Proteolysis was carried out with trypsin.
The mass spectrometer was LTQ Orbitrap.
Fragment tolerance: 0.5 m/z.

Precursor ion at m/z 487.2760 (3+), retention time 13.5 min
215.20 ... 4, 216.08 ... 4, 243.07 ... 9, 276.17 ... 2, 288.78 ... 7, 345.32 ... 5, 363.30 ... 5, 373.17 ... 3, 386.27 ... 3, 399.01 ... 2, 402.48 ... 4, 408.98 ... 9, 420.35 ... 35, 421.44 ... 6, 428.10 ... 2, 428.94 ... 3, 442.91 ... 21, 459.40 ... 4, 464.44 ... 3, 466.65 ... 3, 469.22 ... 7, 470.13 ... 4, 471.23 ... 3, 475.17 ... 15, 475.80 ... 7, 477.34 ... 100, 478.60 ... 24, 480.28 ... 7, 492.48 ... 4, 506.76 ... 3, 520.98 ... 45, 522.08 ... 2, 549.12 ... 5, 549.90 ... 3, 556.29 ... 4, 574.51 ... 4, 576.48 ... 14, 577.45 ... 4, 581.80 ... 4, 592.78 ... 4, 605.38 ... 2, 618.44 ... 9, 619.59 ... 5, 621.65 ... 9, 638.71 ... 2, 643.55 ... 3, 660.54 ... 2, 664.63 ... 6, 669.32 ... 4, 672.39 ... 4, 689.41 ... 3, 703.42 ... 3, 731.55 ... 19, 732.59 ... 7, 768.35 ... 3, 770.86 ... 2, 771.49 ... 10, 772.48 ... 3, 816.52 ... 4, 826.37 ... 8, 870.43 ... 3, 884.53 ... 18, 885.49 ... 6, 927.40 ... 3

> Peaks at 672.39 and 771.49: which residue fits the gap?
The difference is 99.10, which corresponds to valine (V), residue mass 99.07.

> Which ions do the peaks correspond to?
  276.17 y2 +TR
  363.30 y3 +S
  420.35 y4 +G
  477.34 y5 +G
  576.48 y6 +V
  689.41 y7 +L
  672.39 b6
  771.49 b7 +V
  884.53 b8 +L
  442.91 b8^2
  520.98 b10^2 +VG
  421.44 y4 13C
  577.45 y6 13C
  772.48 b7 13C
  885.49 b8 13C

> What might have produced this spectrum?
SKVDEIVLVGGSTR
Match confidence: high

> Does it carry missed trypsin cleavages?
Missed after K2; count 1.

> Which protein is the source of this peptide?
non-chaperonin molecular chaperone ATPase (LEL_01216, A0A168KGV0, Akanthomyces lecanii), residues 333 to 346.

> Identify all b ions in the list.
b6, b7, b8 and b10.

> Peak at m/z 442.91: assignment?
The peak at m/z 442.91 is b8^2: the first 8 residues (SKVDEIVL), charge 2+.